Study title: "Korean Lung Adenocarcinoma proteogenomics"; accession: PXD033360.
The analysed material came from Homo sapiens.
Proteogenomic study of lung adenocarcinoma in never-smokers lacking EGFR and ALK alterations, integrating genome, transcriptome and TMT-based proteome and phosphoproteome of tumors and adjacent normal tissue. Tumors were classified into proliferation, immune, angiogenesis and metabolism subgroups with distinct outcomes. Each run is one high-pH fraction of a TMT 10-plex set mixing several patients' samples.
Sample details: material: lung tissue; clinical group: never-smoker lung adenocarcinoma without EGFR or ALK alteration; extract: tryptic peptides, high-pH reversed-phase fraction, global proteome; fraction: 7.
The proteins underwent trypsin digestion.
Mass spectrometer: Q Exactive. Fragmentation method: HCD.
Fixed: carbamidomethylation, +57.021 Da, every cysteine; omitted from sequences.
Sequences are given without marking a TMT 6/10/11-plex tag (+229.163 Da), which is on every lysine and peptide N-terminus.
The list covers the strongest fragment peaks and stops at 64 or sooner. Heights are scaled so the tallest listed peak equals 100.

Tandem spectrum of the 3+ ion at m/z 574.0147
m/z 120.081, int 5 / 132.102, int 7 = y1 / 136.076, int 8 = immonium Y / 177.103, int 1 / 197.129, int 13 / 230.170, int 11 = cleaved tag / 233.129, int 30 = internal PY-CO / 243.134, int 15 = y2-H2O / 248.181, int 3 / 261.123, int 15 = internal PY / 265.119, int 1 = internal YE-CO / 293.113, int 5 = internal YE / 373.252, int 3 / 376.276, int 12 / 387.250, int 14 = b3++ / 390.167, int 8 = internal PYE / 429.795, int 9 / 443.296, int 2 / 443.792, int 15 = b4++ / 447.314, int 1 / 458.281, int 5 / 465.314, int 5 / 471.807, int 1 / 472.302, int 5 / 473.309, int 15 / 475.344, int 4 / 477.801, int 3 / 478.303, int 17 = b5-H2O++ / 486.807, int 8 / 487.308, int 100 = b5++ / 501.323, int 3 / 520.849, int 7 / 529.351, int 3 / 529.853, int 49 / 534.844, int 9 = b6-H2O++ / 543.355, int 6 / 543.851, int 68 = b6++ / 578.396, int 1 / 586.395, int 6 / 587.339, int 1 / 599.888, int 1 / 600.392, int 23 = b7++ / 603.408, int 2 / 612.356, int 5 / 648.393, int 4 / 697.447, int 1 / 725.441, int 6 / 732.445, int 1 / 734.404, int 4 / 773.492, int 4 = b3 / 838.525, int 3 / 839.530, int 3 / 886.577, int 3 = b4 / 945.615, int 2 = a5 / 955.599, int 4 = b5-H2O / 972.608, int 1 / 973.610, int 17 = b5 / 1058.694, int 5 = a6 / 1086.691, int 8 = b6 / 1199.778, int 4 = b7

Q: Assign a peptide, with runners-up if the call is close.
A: KGELSIIPYEI, 99%

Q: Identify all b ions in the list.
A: b3, b4, b5, b6 and b7.

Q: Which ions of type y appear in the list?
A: y1.

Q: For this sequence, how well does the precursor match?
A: Theory gives m/z 574.0147; the error is then -0.1 ppm.